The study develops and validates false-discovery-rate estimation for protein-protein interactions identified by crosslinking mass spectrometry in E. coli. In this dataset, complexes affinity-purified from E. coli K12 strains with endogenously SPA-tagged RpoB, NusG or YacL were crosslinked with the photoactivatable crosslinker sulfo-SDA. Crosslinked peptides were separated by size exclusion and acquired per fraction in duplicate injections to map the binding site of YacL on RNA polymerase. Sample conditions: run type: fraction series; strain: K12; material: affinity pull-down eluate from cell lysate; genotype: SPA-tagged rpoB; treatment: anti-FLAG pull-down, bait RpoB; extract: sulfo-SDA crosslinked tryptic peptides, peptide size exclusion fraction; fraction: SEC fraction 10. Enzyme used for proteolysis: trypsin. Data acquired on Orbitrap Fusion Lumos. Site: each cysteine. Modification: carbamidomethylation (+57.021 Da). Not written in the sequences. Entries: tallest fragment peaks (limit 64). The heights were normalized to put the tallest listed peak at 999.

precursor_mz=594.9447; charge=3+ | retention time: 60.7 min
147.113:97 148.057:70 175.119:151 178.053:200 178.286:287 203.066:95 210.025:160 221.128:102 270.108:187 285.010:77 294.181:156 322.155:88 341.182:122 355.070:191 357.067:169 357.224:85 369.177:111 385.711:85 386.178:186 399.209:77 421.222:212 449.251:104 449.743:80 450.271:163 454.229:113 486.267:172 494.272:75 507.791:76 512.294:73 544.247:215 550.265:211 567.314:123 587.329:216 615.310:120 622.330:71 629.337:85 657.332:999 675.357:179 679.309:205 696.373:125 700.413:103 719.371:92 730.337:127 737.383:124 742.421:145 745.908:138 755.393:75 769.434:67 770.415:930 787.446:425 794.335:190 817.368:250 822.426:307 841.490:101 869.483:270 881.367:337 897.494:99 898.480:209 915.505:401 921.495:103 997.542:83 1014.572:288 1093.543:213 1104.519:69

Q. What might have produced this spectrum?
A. (pyro)-QKVDLSTFSDEEVM(ox)R
Conf.: 99%
Alternative assignments: nothing close

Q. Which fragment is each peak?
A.
  175.119 y1
  322.155 y2
  421.222 y3
  550.265 y4
  679.309 y5
  794.335 y6
  881.367 y7
  454.229 b4
  567.314 b5
  755.393 b7
  1104.519 b10
  357.224 y3-CH4SO
  486.267 y4-CH4SO
  615.310 y5-CH4SO
  730.337 y6-CH4SO
  817.368 y7-CH4SO
  737.383 b7-H2O
  544.247 b10-NH3++

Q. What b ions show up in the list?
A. b4, b5, b7 and b10.

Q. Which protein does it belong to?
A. DNA-directed RNA polymerase subunit beta (rpoB, P0A8V4), residues 1157 to 1171.

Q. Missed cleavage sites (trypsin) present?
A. No cut occurred after K2, so the count is 1.